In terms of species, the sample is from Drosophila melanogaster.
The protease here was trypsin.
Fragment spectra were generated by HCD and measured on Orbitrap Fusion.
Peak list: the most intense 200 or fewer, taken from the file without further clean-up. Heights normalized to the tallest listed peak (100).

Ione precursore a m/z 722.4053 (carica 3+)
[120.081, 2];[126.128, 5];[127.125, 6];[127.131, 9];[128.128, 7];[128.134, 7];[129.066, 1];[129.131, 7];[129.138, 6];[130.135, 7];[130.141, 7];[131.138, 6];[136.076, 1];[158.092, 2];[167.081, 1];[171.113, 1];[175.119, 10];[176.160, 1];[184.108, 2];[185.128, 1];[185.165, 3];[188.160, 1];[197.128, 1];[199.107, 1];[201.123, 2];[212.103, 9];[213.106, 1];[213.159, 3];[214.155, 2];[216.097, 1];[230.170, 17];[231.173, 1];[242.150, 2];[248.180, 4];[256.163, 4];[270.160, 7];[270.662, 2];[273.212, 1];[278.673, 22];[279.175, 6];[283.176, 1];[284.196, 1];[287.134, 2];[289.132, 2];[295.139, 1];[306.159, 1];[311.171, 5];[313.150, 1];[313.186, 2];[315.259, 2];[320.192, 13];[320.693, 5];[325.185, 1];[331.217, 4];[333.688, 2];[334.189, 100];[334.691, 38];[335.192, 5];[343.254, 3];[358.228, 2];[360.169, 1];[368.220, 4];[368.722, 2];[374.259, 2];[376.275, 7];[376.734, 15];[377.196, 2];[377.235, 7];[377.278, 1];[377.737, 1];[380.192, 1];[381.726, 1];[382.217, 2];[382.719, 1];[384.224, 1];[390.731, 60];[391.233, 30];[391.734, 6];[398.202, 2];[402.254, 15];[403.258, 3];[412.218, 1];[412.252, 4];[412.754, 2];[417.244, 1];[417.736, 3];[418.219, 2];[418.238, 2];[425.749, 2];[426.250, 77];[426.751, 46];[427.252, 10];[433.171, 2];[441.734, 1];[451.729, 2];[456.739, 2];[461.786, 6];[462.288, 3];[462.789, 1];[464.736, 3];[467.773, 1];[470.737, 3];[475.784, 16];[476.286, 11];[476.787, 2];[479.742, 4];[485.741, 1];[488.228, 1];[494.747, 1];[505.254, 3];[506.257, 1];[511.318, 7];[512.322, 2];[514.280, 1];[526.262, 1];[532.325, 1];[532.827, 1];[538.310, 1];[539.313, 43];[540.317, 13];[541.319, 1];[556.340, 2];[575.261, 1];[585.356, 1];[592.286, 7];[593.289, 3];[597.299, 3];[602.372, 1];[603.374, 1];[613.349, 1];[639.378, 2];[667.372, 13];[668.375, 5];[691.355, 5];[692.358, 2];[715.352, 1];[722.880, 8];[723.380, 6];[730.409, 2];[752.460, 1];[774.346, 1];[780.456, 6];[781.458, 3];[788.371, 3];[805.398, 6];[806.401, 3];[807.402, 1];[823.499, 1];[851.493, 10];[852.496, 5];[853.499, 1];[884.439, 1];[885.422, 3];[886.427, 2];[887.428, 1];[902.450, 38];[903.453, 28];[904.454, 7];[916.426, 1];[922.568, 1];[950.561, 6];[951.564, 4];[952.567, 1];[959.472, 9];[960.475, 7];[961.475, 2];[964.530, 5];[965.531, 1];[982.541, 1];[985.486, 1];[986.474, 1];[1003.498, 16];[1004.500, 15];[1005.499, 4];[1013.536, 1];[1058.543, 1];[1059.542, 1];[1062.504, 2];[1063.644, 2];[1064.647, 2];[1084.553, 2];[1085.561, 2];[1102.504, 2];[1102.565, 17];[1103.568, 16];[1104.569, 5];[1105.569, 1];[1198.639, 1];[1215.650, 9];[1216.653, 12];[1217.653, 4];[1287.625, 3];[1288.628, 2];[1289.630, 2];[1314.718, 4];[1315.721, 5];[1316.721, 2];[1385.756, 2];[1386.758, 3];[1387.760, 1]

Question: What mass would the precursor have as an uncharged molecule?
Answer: 2164.194 Da, found by subtracting 1.00728 from the m/z and multiplying the difference by 3.

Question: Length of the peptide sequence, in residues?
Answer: Number of residues: 18.

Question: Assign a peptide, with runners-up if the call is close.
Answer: [+229.1629]-TAHQLAVLVTPNVSQAMR
How sure: confident, 99%

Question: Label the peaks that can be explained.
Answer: 126.128 -> tag reporter, 127.125 -> tag reporter, 127.131 -> tag reporter, 128.128 -> tag reporter, 128.134 -> tag reporter, 129.131 -> tag reporter, 129.138 -> tag reporter, 130.135 -> tag reporter, 130.141 -> tag reporter, 131.138 -> tag reporter, 158.092 -> y1-NH3, 171.113 -> internal-AV, 175.119 -> y1, 184.108 -> internal-PN-CO, 185.128 -> internal-LA, 185.165 -> internal-VL-CO, 199.107 -> internal-TP, 201.123 -> internal-VT, 212.103 -> internal-PN, 213.106 -> internal-PN isotope, 213.159 -> internal-VL, 214.155 -> internal-QL-CO, 216.097 -> internal-SQ, 230.170 -> tag ion, 231.173 -> tag ion isotope, 242.150 -> internal-QL, 270.160 -> b3(2+), 270.662 -> b3(2+) isotope, 284.196 -> internal-LAV, 287.134 -> internal-SQA, 289.132 -> y2-NH3, 295.139 -> internal-TPN-H2O, 306.159 -> y2, 311.171 -> internal-PNV, 313.150 -> internal-TPN, 313.186 -> internal-QLA, 325.185 -> b4-H2O(2+), 331.217 -> b1, 334.189 -> b4(2+), 334.691 -> b4(2+) isotope, 335.192 -> b4(2+) 2nd isotope, 360.169 -> y3-NH3, 374.259 -> a2, 377.196 -> y3, 381.726 -> b5-H2O(2+), 382.217 -> b5-NH3(2+), 382.719 -> b5-NH3(2+) isotope, 390.731 -> b5(2+), 391.233 -> b5(2+) isotope, 391.734 -> b5(2+) 2nd isotope, 398.202 -> internal-PNVS, 402.254 -> b2, 403.258 -> b2 isotope, 412.218 -> internal-VTPN, 412.252 -> internal-QLAV, 417.244 -> b6-H2O(2+), 417.736 -> b6-NH3(2+), 418.238 -> b6-NH3(2+) isotope, 426.250 -> b6(2+), 426.751 -> b6(2+) isotope, 427.252 -> b6(2+) 2nd isotope, 451.729 -> y8(2+), 475.784 -> b7(2+), 476.286 -> b7(2+) isotope, 476.787 -> b7(2+) 2nd isotope, 488.228 -> y4-NH3, 505.254 -> y4, 506.257 -> y4 isotope, 511.318 -> a3, 512.322 -> a3 isotope, 526.262 -> internal-PNVSQ, 532.325 -> b8(2+), 532.827 -> b8(2+) isotope, 539.313 -> b3, 540.317 -> b3 isotope, 541.319 -> b3 2nd isotope, 575.261 -> y5-NH3, 592.286 -> y5, 593.289 -> y5 isotope, 597.299 -> internal-PNVSQA, 639.378 -> a4, 667.372 -> b4, 668.375 -> b4 isotope, 691.355 -> y6, 692.358 -> y6 isotope, 752.460 -> a5, 780.456 -> b5, 781.458 -> b5 isotope, 788.371 -> y7-NH3, 805.398 -> y7, 806.401 -> y7 isotope, 807.402 -> y7 2nd isotope, 823.499 -> a6, 851.493 -> b6, 852.496 -> b6 isotope, 853.499 -> b6 2nd isotope, 884.439 -> y8-H2O, 885.422 -> y8-NH3, 886.427 -> y8-NH3 isotope, 887.428 -> y8-NH3 2nd isotope, 902.450 -> y8, 903.453 -> y8 isotope, 904.454 -> y8 2nd isotope, 922.568 -> a7, 950.561 -> b7, 951.564 -> b7 isotope, 952.567 -> b7 2nd isotope, 985.486 -> y9-H2O, 986.474 -> y9-NH3, 1003.498 -> y9, 1004.500 -> y9 isotope, 1005.499 -> y9 2nd isotope, 1063.644 -> b8, 1064.647 -> b8 isotope, 1084.553 -> y10-H2O, 1085.561 -> y10-H2O isotope, 1102.565 -> y10, 1103.568 -> y10 isotope, 1104.569 -> y10 2nd isotope, 1105.569 -> y10 3rd isotope, 1215.650 -> y11, 1216.653 -> y11 isotope, 1217.653 -> y11 2nd isotope, 1314.718 -> y12, 1315.721 -> y12 isotope, 1316.721 -> y12 2nd isotope, 1385.756 -> y13, 1386.758 -> y13 isotope, 1387.760 -> y13 2nd isotope

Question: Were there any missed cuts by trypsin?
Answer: No missed sites.

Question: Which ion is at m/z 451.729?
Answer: You are looking at y8(2+) at m/z 451.729, which corresponds to the last 8 residues (PNVSQAMR), charge 2+.

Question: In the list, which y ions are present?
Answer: y1, y2, y3, y4, y5, y6, y7, y8, y9, y10, y11, y12 and y13.

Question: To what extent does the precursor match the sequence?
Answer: The calculated m/z is 722.4069, so the error is -2.3 ppm.